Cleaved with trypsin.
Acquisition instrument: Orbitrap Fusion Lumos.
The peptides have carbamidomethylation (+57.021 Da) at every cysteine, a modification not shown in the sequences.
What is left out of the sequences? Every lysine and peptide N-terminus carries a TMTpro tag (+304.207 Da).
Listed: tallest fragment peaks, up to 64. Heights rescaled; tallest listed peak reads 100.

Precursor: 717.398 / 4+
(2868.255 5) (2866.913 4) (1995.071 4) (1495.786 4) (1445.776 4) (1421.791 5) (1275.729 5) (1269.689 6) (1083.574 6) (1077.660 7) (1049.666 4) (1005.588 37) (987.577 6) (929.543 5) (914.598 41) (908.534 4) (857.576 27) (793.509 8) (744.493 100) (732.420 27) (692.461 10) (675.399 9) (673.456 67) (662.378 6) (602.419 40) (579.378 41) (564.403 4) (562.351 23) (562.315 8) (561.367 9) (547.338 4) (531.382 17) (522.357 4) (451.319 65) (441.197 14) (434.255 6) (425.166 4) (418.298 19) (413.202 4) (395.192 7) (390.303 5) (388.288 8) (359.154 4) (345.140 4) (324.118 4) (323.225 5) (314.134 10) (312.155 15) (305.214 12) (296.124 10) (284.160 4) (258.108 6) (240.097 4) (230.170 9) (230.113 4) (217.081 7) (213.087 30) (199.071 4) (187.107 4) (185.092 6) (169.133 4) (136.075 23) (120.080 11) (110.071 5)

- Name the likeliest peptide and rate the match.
  LLAAALGYSEQPDVEPDTLQK, 0.99

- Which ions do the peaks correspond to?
  b5 = 744.49 | b4 = 673.46 | y1 = 451.32 | y2 = 579.38 | b7 = 914.60 | b3 = 602.42 | y6 = 1005.59 | PD internal = 213.09 | b6 = 857.58 | y2-NH3 = 562.35 | imm(Y) = 136.08 | b1 = 418.30 | b2 = 531.38 | PDV internal = 312.16 | PDVE internal = 441.20 | tag ion = 305.21 | PDT internal = 314.13 | PDT-H2O internal = 296.12 | y3 = 692.46 | y2-H2O = 561.37 | y4 = 793.51 | SE internal = 217.08 | b8 = 1077.66 | y6-H2O = 987.58 | EQ internal = 258.11 | PD-CO internal = 185.09 | b10-H2O = 1275.73 | b11 = 1421.79 | a1 = 390.30 | EQ-CO internal = 230.11 | y5 = 908.53 | y10 = 1445.78 | SEQ internal = 345.14 | EQ-H2O internal = 240.10 | a8 = 1049.67 | SE-H2O internal = 199.07

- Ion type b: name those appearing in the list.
  b1, b2, b3, b4, b5, b6, b7, b8 and b11.

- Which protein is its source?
  DIS3-like exonuclease 2 (Dis3l2, Q8CI75), residues 712 to 732.

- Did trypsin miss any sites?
  The peptide contains none.